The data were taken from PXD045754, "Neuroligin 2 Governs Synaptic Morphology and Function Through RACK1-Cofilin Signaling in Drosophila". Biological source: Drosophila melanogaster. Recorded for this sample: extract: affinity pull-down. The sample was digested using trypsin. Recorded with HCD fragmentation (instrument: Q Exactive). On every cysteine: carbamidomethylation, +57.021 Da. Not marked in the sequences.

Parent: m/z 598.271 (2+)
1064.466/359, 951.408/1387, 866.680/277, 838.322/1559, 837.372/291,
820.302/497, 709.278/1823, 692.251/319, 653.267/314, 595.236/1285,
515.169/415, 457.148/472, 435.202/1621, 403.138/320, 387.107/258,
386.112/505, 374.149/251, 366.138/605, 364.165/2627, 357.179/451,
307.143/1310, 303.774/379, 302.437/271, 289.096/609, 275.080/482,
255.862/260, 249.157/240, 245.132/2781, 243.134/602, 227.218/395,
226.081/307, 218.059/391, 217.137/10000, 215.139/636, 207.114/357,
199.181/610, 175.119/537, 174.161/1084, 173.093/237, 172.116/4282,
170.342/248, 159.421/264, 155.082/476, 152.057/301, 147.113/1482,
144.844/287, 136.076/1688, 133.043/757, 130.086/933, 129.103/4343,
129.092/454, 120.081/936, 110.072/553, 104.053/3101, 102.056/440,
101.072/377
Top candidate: MLLENCAGCK (fairly confident)
Elemental formula: C47H82N14O16S3
Calculated mass: 1194.5195 Da
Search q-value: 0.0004
Protein: Putative thrombospondin (Tsp, Q968S4)
Ion assignments: 102.056: immonium E; 104.053: immonium M; 129.103: y1-H2O; 130.086: y1-NH3; 133.043: immonium C(cam); 147.113: y1; 215.139: internal LE-CO; 217.137: a2; 218.059: internal GC; 243.134: internal LE; 245.132: b2; 275.080: internal NC; 289.096: internal CAG; 307.143: y2; 357.179: internal LEN; 364.165: y3; 403.138: internal NCAG; 435.202: y4; 595.236: y5; 692.251: y6-NH3; 709.278: y6; 820.302: y7-H2O; 838.322: y7; 951.408: y8